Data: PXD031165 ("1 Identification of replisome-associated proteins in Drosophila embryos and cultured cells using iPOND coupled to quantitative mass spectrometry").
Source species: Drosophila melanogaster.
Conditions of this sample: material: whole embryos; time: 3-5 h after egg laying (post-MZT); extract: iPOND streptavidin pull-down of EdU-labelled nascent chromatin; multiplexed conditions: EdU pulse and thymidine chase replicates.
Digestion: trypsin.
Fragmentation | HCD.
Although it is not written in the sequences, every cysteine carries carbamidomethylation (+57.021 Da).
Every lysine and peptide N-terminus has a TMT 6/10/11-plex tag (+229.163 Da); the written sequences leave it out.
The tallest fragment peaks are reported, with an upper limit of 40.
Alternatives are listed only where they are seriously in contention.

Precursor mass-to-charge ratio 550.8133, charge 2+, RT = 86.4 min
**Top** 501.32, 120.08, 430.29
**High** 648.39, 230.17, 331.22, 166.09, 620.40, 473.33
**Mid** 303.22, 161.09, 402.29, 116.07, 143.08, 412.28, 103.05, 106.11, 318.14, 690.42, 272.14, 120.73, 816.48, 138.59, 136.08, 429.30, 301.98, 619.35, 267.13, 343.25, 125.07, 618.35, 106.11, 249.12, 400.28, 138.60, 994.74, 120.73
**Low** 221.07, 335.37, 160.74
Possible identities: {"TVAFVSTF": 0.99}
Formula: C50[13C]4H82N9[15N]O14
Theoretical neutral mass: 1099.6117 Da
Error: +0.4 ppm
Matched intensity: 76%
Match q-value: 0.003
Organism: Drosophila melanogaster
Precursor neutral mass: 1099.612 Da
Termini: one end was not made by the enzyme
Labelled peaks:
- y1, 166.09
- y2, 267.13
- b1, 331.22
- b2, 430.29
- b3, 501.32
- b4, 648.39
- y2-H2O, 249.12
- b2-H2O, 412.28
- b6-H2O, 816.48
- a1, 303.22
- a2, 402.29
- a3, 473.33
- a4, 620.40
- F immonium, 120.08
- tag ion, 230.17